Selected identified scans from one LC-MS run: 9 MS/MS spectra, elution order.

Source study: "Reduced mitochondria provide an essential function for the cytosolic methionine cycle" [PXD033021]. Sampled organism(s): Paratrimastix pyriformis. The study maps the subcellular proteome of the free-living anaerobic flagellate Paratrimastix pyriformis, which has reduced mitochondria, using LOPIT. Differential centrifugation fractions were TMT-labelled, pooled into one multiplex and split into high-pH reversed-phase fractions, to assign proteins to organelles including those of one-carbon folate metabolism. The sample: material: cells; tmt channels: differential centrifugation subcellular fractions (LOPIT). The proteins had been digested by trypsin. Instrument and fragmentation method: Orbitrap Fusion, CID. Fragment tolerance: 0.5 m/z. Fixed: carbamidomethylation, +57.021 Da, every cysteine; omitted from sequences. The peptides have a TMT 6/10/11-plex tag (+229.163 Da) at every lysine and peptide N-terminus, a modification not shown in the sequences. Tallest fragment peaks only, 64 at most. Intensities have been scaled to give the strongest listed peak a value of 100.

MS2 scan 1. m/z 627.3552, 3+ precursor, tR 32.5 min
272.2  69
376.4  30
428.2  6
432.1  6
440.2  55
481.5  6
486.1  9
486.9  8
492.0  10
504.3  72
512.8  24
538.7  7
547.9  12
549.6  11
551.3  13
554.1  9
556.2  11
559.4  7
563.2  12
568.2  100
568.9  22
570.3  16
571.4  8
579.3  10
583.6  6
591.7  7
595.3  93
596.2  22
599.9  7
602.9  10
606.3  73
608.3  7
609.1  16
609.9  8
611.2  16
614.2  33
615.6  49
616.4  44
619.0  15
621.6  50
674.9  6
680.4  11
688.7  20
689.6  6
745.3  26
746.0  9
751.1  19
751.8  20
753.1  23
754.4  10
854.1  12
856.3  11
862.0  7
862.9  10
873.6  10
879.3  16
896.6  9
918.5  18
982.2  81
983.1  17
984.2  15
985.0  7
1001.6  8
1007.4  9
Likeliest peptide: QQQHQQQLQQK (secure, 99%)
Mods: only the fixed ones
Formula: C74[13C]8H136N24[15N]2O24
Residues whose order the peaks leave open: Q1-Q2, L8-Q9, Q10-K11
What each peak is: 376.4 = b4++ or y1 | 428.2 = y5-H2O++ | 440.2 = b5++ | 486.1 = b2 | 504.3 = y2 or b6++ | 568.2 = b7++ | 614.2 = b3 | 621.6 = precursor-H2O+++ | 688.7 = b9++ | 745.3 = y4 | 751.1 = b4 | 879.3 = b5 | 1001.6 = y6 | 1007.4 = b6

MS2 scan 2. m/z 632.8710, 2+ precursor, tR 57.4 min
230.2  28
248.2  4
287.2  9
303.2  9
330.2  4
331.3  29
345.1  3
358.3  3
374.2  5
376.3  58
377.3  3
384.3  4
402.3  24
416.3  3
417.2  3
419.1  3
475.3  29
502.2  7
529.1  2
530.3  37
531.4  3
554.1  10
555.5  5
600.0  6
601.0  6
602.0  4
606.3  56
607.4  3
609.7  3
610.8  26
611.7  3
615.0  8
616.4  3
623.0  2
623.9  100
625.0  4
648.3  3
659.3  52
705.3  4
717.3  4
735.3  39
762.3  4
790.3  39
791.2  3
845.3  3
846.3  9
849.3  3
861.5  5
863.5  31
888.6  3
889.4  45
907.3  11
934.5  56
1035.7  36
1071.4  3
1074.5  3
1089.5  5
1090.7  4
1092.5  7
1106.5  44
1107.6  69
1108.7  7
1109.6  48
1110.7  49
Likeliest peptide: TAQEMVK (secure, 99%)
Mods: only the fixed ones
Formula: C49[13C]8H99N11[15N]2O16S
Residues whose order the peaks leave open: none
What each peak is: 303.2 = a1 | 331.3 = b1 | 358.3 = y1-H2O | 374.2 = a2 | 376.3 = y1 | 377.3 = y1 isotope | 384.3 = b2-H2O | 402.3 = b2 | 475.3 = y2 | 502.2 = a3 | 530.3 = b3 | 531.4 = b3 isotope | 606.3 = y3 | 607.4 = y3 isotope | 623.9 = precursor-H2O++ | 659.3 = b4 | 717.3 = y4-H2O | 735.3 = y4 | 790.3 = b5 | 791.2 = b5 isotope | 861.5 = a6 | 863.5 = y5 | 889.4 = b6 | 934.5 = y6

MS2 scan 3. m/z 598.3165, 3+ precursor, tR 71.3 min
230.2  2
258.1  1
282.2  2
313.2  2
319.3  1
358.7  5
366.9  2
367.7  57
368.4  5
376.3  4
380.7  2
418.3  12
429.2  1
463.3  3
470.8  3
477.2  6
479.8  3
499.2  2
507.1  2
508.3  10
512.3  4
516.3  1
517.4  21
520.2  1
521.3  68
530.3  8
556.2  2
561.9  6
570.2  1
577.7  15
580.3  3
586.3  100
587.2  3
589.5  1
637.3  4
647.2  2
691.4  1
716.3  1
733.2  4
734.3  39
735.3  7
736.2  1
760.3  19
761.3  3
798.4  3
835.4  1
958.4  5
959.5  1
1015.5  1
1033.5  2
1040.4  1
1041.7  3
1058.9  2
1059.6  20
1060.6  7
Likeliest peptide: QECLPTTPCTK (secure, 99%)
Mods: only the fixed ones
Formula: C70[13C]8H131N17[15N]2O24S2
Residues whose order the peaks leave open: Q1-C3, P5-T6
What each peak is: 367.7 = y4++ | 376.3 = y1 | 418.3 = y5++ | 470.8 = b6-H2O++ | 477.2 = y2 | 479.8 = b6++ | 508.3 = y7-H2O++ | 517.4 = y7++ | 521.3 = b7-H2O++ | 530.3 = b7++ | 637.3 = y3 | 647.2 = b3 | 734.3 = y4 | 735.3 = y4 isotope | 760.3 = b4 | 761.3 = b4 isotope | 958.4 = b6 | 959.5 = b6 isotope | 1059.6 = b7 | 1060.6 = b7 isotope

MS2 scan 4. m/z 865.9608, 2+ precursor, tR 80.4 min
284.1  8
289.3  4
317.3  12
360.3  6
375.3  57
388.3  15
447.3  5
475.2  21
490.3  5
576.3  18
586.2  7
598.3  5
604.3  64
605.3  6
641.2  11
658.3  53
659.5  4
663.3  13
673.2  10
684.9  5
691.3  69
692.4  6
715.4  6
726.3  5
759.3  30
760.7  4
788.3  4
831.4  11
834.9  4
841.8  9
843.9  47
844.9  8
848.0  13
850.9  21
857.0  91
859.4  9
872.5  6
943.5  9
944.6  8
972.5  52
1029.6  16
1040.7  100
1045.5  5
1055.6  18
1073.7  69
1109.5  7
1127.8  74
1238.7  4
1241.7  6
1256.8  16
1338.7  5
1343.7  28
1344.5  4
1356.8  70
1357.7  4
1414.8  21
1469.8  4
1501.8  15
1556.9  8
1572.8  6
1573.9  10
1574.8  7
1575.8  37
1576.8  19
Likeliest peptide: SASESPALTPADLSR (secure, 99%)
Mods: only the fixed ones
Formula: C70[13C]4H124N19[15N]O27
Residues whose order the peaks leave open: P10-A11
What each peak is: 289.3 = a1 | 317.3 = b1 | 360.3 = a2 | 375.3 = y3 | 388.3 = b2 | 447.3 = a3 | 475.2 = b3 | 490.3 = y4 | 576.3 = a4 | 586.2 = b4-H2O | 604.3 = b4 | 605.3 = b4 isotope | 641.2 = y6-NH3 | 658.3 = y6 | 659.5 = y6 isotope | 663.3 = a5 or y13-H2O++ | 673.2 = b5-H2O | 691.3 = b5 | 692.4 = b5 isotope | 759.3 = y7 | 788.3 = b6 | 831.4 = a7 | 857.0 = precursor-H2O++ | 859.4 = b7 | 872.5 = y8 | 943.5 = y9 | 972.5 = b8 | 1040.7 = y10 | 1045.5 = a9 | 1055.6 = b9-H2O | 1073.7 = b9 | 1109.5 = y11-H2O | 1127.8 = y11 | 1238.7 = y12-H2O | 1241.7 = b11 | 1256.8 = y12 | 1338.7 = b12-H2O | 1343.7 = y13 | 1344.5 = y13 isotope | 1356.8 = b12 | 1357.7 = b12 isotope | 1414.8 = y14 | 1469.8 = b13 | 1556.9 = b14

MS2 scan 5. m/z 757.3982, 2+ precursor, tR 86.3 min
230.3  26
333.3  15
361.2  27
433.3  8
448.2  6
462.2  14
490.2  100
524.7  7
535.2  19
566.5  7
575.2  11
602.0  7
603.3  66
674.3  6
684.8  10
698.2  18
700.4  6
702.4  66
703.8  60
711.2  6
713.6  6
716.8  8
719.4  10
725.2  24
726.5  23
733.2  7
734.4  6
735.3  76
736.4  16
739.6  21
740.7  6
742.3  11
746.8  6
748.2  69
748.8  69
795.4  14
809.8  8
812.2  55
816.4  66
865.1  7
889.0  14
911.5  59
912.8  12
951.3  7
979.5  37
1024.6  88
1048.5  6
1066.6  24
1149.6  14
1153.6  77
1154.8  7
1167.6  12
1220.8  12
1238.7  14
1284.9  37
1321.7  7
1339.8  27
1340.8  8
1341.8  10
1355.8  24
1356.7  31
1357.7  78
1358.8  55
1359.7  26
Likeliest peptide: MELVNYSTATR (secure, 99%)
Mods: only the fixed ones
Formula: C62[13C]4H109N16[15N]O21S
Residues whose order the peaks leave open: none
What each peak is: 333.3 = a1 | 361.2 = b1 | 448.2 = y4 | 462.2 = a2 | 490.2 = b2 | 535.2 = y5 | 575.2 = a3 | 603.3 = b3 | 674.3 = a4 | 698.2 = y6 | 702.4 = b4 | 748.8 = precursor-H2O++ | 795.4 = y7-NH3 | 812.2 = y7 | 816.4 = b5 | 911.5 = y8 | 979.5 = b6 | 1024.6 = y9 | 1048.5 = b7-H2O | 1066.6 = b7 | 1149.6 = b8-H2O | 1153.6 = y10 | 1154.8 = y10 isotope | 1167.6 = b8 | 1238.7 = b9 | 1321.7 = b10-H2O | 1339.8 = b10 | 1340.8 = b10 isotope

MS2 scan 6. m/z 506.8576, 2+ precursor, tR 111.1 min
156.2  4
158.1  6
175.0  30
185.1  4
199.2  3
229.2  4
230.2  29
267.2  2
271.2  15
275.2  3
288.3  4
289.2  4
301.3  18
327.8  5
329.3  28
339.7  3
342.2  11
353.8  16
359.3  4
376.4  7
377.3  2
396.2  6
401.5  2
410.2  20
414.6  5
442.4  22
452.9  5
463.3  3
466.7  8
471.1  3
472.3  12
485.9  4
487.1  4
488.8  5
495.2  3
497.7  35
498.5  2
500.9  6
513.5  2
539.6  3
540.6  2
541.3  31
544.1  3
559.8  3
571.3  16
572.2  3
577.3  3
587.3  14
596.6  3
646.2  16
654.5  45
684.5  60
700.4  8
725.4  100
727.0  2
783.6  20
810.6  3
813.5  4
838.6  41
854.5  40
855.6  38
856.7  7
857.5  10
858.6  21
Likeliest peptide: VLVLALR (secure, 99%)
Mods: only the fixed ones
Formula: C45[13C]4H90N11[15N]O10
Residues whose order the peaks leave open: none
What each peak is: 158.1 = y1-NH3 | 175.0 = y1 | 271.2 = y2-NH3 | 288.3 = y2 | 301.3 = a1 | 329.3 = b1 | 342.2 = y3-NH3 | 359.3 = y3 | 442.4 = b2 | 472.3 = y4 | 497.7 = precursor-H2O++ | 513.5 = a3 | 541.3 = b3 | 571.3 = y5 | 572.2 = y5 isotope | 654.5 = b4 | 684.5 = y6 | 725.4 = b5 | 838.6 = b6

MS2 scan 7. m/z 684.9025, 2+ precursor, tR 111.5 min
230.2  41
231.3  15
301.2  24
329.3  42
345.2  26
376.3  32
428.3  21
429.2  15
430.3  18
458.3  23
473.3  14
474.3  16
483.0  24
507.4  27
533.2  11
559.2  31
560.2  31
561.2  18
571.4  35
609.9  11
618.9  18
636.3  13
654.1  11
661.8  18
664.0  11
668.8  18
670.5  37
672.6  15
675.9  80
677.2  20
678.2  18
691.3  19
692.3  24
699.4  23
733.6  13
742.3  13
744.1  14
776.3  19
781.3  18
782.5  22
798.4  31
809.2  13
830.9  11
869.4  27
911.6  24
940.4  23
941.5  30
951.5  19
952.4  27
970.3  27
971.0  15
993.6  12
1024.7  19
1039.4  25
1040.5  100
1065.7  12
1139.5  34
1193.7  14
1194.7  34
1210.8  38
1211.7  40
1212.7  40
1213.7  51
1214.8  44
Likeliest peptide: DLLQYMK (secure, 99%)
Mods: only the fixed ones
Formula: C57[13C]8H107N11[15N]2O16S
Residues whose order the peaks leave open: none
What each peak is: 345.2 = b1 | 376.3 = y1 | 430.3 = a2 | 458.3 = b2 | 507.4 = y2 | 571.4 = b3 | 670.5 = y3 | 675.9 = precursor-H2O++ | 699.4 = b4 | 798.4 = y4 | 911.6 = y5 | 993.6 = b6 | 1024.7 = y6

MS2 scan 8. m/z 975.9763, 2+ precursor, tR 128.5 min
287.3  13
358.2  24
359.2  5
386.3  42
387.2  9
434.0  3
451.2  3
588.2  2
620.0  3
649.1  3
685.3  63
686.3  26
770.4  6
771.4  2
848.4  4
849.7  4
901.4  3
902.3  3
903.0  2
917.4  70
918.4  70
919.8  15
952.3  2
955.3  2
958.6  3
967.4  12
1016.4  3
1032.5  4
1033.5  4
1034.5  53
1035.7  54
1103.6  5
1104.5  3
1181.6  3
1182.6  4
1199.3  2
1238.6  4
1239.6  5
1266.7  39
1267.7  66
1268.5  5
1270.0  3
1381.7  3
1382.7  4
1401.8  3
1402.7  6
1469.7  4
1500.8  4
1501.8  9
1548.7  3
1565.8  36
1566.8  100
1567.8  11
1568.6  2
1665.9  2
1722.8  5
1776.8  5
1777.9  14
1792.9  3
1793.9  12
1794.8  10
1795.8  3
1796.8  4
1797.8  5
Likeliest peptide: GVPSDYADFGYVFER (secure, 99%)
Mods: only the fixed ones
Formula: C88[13C]4H128N19[15N]O27
Residues whose order the peaks leave open: P3-S4, F13-E14
What each peak is: 287.3 = b1 | 358.2 = a2 | 386.3 = b2 | 387.2 = b2 isotope | 451.2 = y3 | 685.3 = b5 | 686.3 = b5 isotope | 770.4 = y6 | 771.4 = y6 isotope | 848.4 = b6 | 901.4 = b7-H2O | 917.4 = y7 | 919.8 = b7 | 1016.4 = b8-H2O | 1032.5 = y8 | 1034.5 = b8 | 1103.6 = y9 | 1104.5 = y9 isotope | 1181.6 = b9 | 1238.6 = b10 | 1266.7 = y10 | 1381.7 = y11 | 1401.8 = b11 | 1500.8 = b12 | 1548.7 = y13-NH3 | 1565.8 = y13 | 1776.8 = b14

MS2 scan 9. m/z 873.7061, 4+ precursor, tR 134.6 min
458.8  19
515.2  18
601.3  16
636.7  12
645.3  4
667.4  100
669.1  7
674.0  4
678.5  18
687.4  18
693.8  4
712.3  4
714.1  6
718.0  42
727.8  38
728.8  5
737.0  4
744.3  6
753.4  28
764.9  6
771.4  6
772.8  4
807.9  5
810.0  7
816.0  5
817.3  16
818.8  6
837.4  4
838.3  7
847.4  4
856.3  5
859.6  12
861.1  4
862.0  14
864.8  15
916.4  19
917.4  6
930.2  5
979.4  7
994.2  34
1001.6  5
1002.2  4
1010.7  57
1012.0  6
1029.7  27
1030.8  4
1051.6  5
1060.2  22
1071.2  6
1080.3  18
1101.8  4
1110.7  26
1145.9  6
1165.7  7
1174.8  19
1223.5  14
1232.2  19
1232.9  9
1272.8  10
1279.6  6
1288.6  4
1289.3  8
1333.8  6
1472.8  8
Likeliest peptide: NASVTDVIDGATVCIQIATPPDQAITAHIDR (secure, 99%)
Mods: only the fixed ones
Formula: C146[13C]4H248N41[15N]O51S
Residues whose order the peaks leave open: N1-V4, T5-D6, C14-Q16, P20-I25, T26-R31
What each peak is: 458.8 = b7++ | 515.2 = b8++ | 601.3 = b4 | 667.4 = y12++ | 687.4 = b12++ | 712.3 = y6 | 718.0 = y13++ | 753.4 = y14++ | 810.0 = y15++ | 817.3 = b6 | 859.6 = y24+++ | 916.4 = b7 | 917.4 = b7 isotope | 994.2 = b17++ | 1010.7 = y18++ | 1029.7 = b18++ or b8 | 1060.2 = y19++ | 1080.3 = b19++ | 1110.7 = y20++ | 1145.9 = y21++ | 1174.8 = y22++ | 1232.2 = y23++ | 1272.8 = b11 | 1288.6 = y24++ | 1333.8 = y12 | 1472.8 = b13